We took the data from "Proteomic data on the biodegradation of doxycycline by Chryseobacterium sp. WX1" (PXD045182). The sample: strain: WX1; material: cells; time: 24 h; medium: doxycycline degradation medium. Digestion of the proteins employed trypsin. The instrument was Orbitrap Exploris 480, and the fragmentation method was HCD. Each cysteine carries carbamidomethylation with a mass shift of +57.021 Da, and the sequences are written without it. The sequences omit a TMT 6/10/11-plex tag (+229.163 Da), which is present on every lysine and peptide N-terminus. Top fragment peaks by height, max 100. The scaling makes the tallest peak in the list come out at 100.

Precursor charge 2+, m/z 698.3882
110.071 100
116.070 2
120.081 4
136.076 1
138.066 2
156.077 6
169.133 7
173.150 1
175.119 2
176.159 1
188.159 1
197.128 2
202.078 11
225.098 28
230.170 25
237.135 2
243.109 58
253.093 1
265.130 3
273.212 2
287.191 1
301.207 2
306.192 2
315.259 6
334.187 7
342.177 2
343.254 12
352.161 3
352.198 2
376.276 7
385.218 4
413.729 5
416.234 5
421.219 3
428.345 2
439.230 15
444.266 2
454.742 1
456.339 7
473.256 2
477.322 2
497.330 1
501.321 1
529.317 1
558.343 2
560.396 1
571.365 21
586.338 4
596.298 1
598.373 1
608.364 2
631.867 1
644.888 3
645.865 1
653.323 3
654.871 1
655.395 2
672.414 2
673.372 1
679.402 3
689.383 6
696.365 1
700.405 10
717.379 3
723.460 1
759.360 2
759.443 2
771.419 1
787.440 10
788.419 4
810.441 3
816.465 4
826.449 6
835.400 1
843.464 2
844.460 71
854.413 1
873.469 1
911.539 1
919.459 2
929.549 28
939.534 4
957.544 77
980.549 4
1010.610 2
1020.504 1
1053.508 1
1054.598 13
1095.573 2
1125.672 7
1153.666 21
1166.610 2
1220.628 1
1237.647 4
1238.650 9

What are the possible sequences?
LIDESGLPVHS (prob. 0.99)

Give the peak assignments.
110.071: imm H; 169.133: int. PV-CO; 197.128: int. PV; 225.098: y2-H2O+; 230.170: intact tag; 237.135: int. VH; 243.109: y2+; 315.259: a1+; 334.187: int. PVH; 342.177: y3+; 343.254: b1+; 421.219: y4-H2O+; 428.345: a2+; 439.230: y4+; 456.339: b2+; 571.365: b3+; 645.865: b10++; 672.414: a4+; 689.383: precursor-H2O++; 696.365: y7+; 700.405: b4+; 759.443: a5+; 787.440: b5+; 816.465: a6+; 826.449: b6-H2O+; 844.460: b6+; 929.549: a7+; 939.534: b7-H2O+; 957.544: b7+; 1054.598: b8+; 1125.672: a9+; 1153.666: b9+

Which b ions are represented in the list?
b1, b2, b3, b4, b5, b6, b7, b8, b9 and b10.

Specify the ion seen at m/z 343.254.
m/z 343.254 is labelled b1+, which refers to the first residue (L), charge 1+.

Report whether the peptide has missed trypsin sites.
No.

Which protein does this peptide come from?
Succinate--CoA ligase [ADP-forming] subunit beta (sucC, A0A1N7LNW0, Chryseobacterium gambrini), residues 370 to 380; it is shared, with other genes numbering 1.